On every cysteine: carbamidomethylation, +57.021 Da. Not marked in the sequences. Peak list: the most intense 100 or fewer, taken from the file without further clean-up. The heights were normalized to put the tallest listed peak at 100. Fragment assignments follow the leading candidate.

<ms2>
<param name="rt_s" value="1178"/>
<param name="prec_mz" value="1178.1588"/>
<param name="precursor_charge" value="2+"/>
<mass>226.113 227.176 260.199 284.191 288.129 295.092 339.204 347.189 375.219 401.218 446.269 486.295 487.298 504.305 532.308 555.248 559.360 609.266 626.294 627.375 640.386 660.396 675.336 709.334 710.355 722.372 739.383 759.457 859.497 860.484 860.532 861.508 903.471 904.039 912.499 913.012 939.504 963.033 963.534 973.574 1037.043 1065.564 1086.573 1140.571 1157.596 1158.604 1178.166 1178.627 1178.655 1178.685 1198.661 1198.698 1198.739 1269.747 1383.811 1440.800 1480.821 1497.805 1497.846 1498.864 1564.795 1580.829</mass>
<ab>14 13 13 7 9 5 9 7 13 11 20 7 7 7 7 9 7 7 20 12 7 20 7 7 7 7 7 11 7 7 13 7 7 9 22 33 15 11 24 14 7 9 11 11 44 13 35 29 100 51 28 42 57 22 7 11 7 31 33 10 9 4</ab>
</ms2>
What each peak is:
| m/z | ion |
|---|---|
| 260.199 | y2 |
| 375.219 | y3 |
| 446.269 | y4 |
| 660.396 | y6 |
| 759.457 | y7 |
| 973.574 | y9 |
| 1198.698 | y11 |
| 1269.747 | y12 |
| 1383.811 | y13 |
| 1440.800 | y14 |
| 1497.846 | y15 |
| 912.499 | y18(2+) |
| 963.033 | y19(2+) |
| 227.176 | b2 |
| 284.191 | b3 |
| 532.308 | b5 |
| 1086.573 | b11 |
| 1157.596 | b12 |
| 1480.821 | y15-NH3 |
| 1140.571 | b12-NH3 |
| 339.204 | int(PQL) |
| 963.534 | y19(2+)+i |
| 1158.604 | b12+i |
Proposed sequence: LLGFTPTQGGNAPQLTVTLADLK (near certain)
Modified residues: none; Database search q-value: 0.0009; Precursor neutral mass: 2354.303 Da; Order not shown by the fragments: P6-Q8, P13-Q14, L15-T16, T18-L19, L22-K23

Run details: The sample under study is from Pseudomonas syringae. Protein digestion was performed with trypsin. Data acquired on TripleTOF 5600.